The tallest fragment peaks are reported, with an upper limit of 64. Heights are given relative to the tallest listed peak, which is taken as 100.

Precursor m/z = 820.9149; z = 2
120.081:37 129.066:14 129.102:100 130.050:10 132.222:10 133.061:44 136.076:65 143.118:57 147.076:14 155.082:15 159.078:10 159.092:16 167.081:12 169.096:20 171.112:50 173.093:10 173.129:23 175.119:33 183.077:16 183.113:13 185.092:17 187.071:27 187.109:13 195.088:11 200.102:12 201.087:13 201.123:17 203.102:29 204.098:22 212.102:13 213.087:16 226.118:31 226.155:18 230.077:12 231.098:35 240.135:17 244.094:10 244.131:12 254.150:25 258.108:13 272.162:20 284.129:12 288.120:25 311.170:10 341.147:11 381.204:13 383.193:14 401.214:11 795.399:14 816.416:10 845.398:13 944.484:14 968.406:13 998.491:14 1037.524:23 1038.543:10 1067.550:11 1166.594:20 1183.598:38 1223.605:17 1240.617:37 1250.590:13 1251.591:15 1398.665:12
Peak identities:
y1 133.061
a2 143.118
b2 171.112
y2-NH3 187.071
y2 204.098
int. GPA 226.118
int. PAA 240.135
b3-H2O 254.150
b3 272.162
int. TEG 288.120
b4-H2O 383.193
y7 845.398
y8 944.484
y9-NH3 998.491
b11 1067.550
y11-NH3 1166.594
y11 1183.598
y12-NH3 1223.605
y12 1240.617
Peptide matches:
* AVTEGPAAVRDQLEAN: 99%
Elemental formula: C68H113N21O26
Calculated mass: 1639.8166 Da
Matched intensity: 38%
Bonds covered: 9 of 15
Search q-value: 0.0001
Neutral mass: 1639.815 Da

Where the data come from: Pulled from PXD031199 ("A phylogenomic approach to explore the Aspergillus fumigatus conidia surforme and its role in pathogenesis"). Digestion of the proteins employed trypsin. Measured on Q Exactive HF.